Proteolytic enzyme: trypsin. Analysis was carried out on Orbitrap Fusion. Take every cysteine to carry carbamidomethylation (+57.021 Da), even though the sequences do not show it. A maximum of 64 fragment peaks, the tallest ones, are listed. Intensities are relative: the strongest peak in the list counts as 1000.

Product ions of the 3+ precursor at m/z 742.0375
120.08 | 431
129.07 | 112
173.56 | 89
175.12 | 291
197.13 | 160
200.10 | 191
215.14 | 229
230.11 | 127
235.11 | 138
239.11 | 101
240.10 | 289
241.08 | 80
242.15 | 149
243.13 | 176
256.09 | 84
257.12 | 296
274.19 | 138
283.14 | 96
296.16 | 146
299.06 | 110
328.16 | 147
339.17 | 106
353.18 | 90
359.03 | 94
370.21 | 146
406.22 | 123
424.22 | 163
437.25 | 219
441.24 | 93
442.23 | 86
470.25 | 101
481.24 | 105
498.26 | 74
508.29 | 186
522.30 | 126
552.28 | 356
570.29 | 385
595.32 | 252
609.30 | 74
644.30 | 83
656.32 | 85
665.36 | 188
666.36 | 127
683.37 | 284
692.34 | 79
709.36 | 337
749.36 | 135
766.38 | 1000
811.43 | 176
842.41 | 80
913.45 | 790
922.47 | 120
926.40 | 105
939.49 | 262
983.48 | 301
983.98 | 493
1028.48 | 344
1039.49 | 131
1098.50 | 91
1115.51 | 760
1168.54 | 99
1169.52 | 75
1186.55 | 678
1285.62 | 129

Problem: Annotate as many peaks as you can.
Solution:
175.12: y1+ +R
274.19: y2+ +V
437.25: y3+ +Y
508.29: y4+ +A
595.32: y5+ +S
709.36: y6+ +N
766.38: y7+ +G
913.45: y8+ +F
1028.48: y9+ +D
1115.51: y10+ +S
1186.55: y11+ +A
1285.62: y12+ +V
243.13: b2+ +EL
442.23: b4+ +AQ
570.29: b5+ +Q
683.37: b6+ +I
811.43: b7+ +Q
939.49: b8+ +Q
692.34: y6-NH3+
749.36: y7-NH3+
1168.54: y11-H2O+
1169.52: y11-NH3+
296.16: b3-H2O+
424.22: b4-H2O+
552.28: b5-H2O+
665.36: b6-H2O+
922.47: b8-NH3+
215.14: a2+
200.10: internal AQ
235.11: internal AY
242.15: internal QI
257.12: internal QQ
328.16: internal AQQ
370.21: internal QQI
441.24: internal LAQQ
498.26: internal QQIQ
120.08: imm. F

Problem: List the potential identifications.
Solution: ELAQQIQQVASDFGNSAYVR (almost certain, 99%)

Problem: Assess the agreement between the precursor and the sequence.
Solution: That is an error of -0.6 ppm, since the calculated m/z is 742.0379.